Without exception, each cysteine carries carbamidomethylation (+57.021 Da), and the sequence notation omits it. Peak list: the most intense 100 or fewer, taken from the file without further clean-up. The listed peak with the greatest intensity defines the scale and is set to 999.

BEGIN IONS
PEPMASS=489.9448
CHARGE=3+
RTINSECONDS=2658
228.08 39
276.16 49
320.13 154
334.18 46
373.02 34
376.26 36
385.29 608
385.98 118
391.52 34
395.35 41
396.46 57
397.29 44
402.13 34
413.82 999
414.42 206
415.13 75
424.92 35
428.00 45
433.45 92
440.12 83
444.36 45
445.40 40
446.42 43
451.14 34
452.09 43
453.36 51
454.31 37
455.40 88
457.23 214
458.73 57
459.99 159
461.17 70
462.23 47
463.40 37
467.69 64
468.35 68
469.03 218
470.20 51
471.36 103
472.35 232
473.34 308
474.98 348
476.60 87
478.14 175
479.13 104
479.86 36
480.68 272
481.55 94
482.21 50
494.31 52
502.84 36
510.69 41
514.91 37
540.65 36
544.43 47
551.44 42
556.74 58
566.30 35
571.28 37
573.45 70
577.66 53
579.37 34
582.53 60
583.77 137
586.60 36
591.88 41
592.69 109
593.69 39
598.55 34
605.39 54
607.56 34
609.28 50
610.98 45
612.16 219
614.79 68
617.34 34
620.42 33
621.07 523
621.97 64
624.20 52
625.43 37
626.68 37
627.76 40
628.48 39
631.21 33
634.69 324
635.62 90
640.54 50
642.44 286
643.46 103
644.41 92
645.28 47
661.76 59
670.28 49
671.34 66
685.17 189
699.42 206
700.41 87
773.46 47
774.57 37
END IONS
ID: not identified

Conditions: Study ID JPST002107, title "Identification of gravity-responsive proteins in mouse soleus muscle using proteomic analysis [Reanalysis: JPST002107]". Sample from Mus musculus. The sample was digested using trypsin. Fragmentation: CID; instrument: LTQ Orbitrap Elite. Fragment tolerance: 0.5 m/z.